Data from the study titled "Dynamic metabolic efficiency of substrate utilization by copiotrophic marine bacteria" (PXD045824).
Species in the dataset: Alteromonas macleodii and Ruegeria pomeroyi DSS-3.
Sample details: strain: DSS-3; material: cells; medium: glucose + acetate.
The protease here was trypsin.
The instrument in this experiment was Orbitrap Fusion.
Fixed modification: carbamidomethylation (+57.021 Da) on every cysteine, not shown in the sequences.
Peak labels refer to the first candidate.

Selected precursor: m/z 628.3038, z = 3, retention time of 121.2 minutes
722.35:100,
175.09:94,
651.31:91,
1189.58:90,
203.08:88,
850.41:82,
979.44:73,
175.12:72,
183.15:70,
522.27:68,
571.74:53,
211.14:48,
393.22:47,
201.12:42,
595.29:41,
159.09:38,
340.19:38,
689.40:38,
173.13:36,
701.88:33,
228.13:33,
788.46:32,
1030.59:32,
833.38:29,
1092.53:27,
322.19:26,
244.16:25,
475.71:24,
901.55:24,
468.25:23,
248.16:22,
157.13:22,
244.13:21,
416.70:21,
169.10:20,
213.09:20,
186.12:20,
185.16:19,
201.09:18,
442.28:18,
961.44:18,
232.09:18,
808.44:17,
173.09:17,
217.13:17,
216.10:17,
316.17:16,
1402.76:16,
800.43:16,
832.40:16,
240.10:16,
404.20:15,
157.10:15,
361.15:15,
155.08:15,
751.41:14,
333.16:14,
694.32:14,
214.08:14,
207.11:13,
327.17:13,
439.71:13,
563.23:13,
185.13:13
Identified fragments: 175.12 y1 +R, 322.19 y2 +F, 393.22 y3 +A, 522.27 y4 +E, 651.31 y5 +E, 722.35 y6 +A, 850.41 y7 +Q, 979.44 y8 +E, 1092.53 y9 +L, 1189.58 y10 +P, 595.29 y10^2, 203.08 b2 +AM, 316.17 b3 +I, 694.32 b7, 832.40 y7-H2O, 833.38 y7-NH3, 416.70 y7-H2O^2, 961.44 y8-H2O, 175.09 a2, 173.09 int(AE-CO), 173.13 int(IS-CO), 183.15 int(PL-CO), 201.09 int(AE), 201.12 int(IS), 211.14 int(PL), 214.08 int(SGS-H2O), 232.09 int(SGS), 340.19 int(PLE), 468.25 int(PLEQ)
Proposed peptides: {"AMISGSFPLEQAEEAFR": "near certain, 99%"}
Calculated monoisotopic mass: 1881.8931 Da
Error: -1.9 ppm
Matched intensity: 64%
Backbone bonds with an ion: 12 of 16
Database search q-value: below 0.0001
Residues whose order the peaks leave open: A1-M2, S4-F7
Another precursor seems to contribute: GVINVGDSIEIVGIRDTK (3+, m/z 629.02): 157.10 b2, 248.16 y2, 689.40 y6, 788.46 y7, 901.55 y8, 1030.59 y9, 1402.76 y13